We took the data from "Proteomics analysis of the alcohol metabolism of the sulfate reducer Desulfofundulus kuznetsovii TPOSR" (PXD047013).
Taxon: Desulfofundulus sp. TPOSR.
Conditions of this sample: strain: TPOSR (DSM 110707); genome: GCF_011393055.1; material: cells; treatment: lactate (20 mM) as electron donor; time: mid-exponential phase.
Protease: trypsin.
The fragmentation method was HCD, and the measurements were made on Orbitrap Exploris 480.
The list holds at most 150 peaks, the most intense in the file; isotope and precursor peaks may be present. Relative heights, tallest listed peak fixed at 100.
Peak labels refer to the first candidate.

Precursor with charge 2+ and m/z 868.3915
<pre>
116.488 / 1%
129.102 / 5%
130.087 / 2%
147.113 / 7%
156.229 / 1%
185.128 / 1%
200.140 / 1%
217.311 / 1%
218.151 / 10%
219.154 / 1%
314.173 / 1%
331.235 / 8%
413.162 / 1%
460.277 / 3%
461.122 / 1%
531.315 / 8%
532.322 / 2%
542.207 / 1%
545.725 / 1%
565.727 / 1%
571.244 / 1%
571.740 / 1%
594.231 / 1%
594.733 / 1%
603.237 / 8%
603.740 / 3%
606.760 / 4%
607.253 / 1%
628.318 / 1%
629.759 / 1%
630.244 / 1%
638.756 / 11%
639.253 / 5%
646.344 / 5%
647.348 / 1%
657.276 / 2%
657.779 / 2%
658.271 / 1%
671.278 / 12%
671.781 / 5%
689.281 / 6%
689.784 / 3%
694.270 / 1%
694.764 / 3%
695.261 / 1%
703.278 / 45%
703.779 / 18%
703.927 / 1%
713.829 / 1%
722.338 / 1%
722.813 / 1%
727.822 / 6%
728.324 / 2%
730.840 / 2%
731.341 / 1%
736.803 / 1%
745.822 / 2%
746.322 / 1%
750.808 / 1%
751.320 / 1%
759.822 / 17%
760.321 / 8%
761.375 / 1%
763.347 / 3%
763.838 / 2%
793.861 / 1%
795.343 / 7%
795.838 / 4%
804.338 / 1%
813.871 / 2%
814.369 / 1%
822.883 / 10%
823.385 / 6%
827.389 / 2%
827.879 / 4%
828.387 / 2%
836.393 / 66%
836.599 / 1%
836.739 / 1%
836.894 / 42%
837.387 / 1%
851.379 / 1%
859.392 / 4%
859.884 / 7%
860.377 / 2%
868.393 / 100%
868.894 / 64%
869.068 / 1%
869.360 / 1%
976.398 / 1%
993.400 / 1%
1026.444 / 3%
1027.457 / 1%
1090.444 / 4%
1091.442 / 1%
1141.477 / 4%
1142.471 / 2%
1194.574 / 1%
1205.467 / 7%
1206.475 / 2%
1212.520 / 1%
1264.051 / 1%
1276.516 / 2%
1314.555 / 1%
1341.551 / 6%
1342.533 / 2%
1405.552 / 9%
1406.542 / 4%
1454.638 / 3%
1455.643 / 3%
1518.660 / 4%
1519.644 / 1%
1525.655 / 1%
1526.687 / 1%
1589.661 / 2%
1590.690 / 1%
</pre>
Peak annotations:
147.113: y1 +K
218.151: y2 +A
331.235: y3 +L
460.277: y4 +E
531.315: y5 +A
646.344: y6 +D
761.375: y7 +D
1194.574: y10 +RNY
730.840: y12^2 +HE
413.162: b3 +M(+15.99)QH
542.207: b4 +E
1090.444: b8
545.725: b8^2
1205.467: b9 +D
603.237: b9^2
1276.516: b10 +A
638.756: b10^2
1405.552: b11 +E
703.278: b11^2
759.822: b12^2 +L
1589.661: b13 +A
795.343: b13^2
129.102: y1-H2O
130.087: y1-NH3
200.140: y2-H2O
722.338: y12-NH3^2
1026.444: b8-CH4SO
1141.477: b9-CH4SO
594.231: b9-H2O^2
630.244: b10-NH3^2
1341.551: b11-CH4SO
694.270: b11-H2O^2
694.764: b11-NH3^2
1454.638: b12-CH4SO
750.808: b12-H2O^2
836.393: precursor-CH4SO^2
859.392: precursor-H2O^2
859.884: precursor-NH3^2
868.393: precursor^2
185.128: internal LA
314.173: internal AEL
219.154: y2 isotope
532.322: y5 isotope
594.733: b9-H2O^2 isotope
603.740: b9^2 isotope
639.253: b10^2 isotope
647.348: y6 isotope
695.261: b11-NH3^2 isotope
703.779: b11^2 isotope
731.341: y12^2 isotope
760.321: b12^2 isotope
795.838: b13^2 isotope
836.894: precursor-CH4SO^2 isotope
868.894: precursor^2 isotope
1091.442: b8 isotope
1142.471: b9-CH4SO isotope
1206.475: b9 isotope
1455.643: b12-CH4SO isotope
Plausible peptides:
1. M(+15.99)QHERNYDDAELAK | secure, 99%
Mods: oxidation on M1 | Molecular formula: C71H110N22O27S | Explained intensity: 81%